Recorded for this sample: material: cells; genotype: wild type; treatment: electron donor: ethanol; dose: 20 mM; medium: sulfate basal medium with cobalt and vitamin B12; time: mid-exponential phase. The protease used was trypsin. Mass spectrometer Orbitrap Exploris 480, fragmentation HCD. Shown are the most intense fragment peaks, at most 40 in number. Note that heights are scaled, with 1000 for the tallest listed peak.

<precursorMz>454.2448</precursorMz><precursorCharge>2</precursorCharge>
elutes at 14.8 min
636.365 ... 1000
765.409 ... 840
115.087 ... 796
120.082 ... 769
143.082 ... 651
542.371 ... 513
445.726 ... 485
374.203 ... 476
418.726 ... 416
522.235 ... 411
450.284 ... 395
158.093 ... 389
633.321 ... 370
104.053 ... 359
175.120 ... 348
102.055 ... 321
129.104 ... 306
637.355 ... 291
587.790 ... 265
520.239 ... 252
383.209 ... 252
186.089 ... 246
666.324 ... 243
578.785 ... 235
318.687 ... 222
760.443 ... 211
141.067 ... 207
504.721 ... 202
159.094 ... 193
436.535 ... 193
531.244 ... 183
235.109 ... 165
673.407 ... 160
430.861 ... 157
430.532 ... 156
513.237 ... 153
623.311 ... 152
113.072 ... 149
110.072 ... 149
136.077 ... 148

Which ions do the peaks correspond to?
102.06: imm. E, 115.09: a2, 120.08: imm. F, 129.10: y1-H2O, 143.08: b2, 159.09: imm. W, 318.69: y4²⁺, 374.20: y5-H2O²⁺, 383.21: y5²⁺, 418.73: y6²⁺, 450.28: y3, 636.37: y4, 765.41: y5

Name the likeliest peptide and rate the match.
AAEWFRK
Estimated probability: 95%

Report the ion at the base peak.
The identity of the m/z 636.365 peak is y4: the last 4 residues (WFRK), charge 1+.

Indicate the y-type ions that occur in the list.
y3, y4, y5 and y6.

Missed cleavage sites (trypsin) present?
1 (after R6).

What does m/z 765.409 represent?
At m/z 765.409: y5, corresponding to the last 5 residues (EWFRK), charge 1+.